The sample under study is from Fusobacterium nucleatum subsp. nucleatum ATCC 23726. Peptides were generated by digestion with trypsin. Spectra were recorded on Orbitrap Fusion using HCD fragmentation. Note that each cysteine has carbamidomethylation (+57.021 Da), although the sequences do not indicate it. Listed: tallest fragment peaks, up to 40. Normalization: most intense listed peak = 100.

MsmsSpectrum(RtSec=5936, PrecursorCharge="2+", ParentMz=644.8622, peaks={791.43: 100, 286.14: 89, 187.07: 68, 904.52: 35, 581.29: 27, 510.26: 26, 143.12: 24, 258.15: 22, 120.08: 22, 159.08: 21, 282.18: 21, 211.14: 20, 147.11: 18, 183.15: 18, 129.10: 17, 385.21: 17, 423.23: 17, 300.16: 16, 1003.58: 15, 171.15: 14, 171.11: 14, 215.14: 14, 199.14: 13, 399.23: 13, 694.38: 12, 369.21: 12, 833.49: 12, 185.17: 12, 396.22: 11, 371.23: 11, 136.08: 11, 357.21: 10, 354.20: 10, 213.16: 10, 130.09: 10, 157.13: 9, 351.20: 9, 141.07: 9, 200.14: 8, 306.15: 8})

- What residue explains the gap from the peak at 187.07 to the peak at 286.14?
  A gap of 99.07 fits valine (V), residue mass 99.07.

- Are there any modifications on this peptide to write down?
  No, none.

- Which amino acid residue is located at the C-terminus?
  K, lysine.

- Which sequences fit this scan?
  GEVVLPLASFEK
How sure: secure
Other possibilities: none

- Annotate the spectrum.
  - imm(F), 120.08
- y1-H2O, 129.10
- y1-NH3, 130.09
- y1, 147.11
- a2, 159.08
- internal-VV-CO, 171.15
- internal-LP-CO, 183.15
- internal-VL-CO, 185.17
- b2, 187.07
- internal-VV, 199.14
- internal-LP, 211.14
- internal-VL, 213.16
- a3, 258.15
- internal-PLA, 282.18
- b3, 286.14
- internal-ASF, 306.15
- a4, 357.21
- internal-PLAS, 369.21
- b4, 385.21
- y7++, 396.22
- y3, 423.23
- y4, 510.26
- y5, 581.29
- y6, 694.38
- y7, 791.43
- y8, 904.52
- y9, 1003.58

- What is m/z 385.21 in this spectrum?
  At m/z 385.21 the ion is b4, which denotes the first 4 residues (GEVV), charge 1+.

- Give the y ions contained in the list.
  y1, y3, y4, y5, y6, y7, y8 and y9.

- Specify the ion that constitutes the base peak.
  The peak at m/z 791.43 belongs to y7, i.e. the last 7 residues (PLASFEK), charge 1+.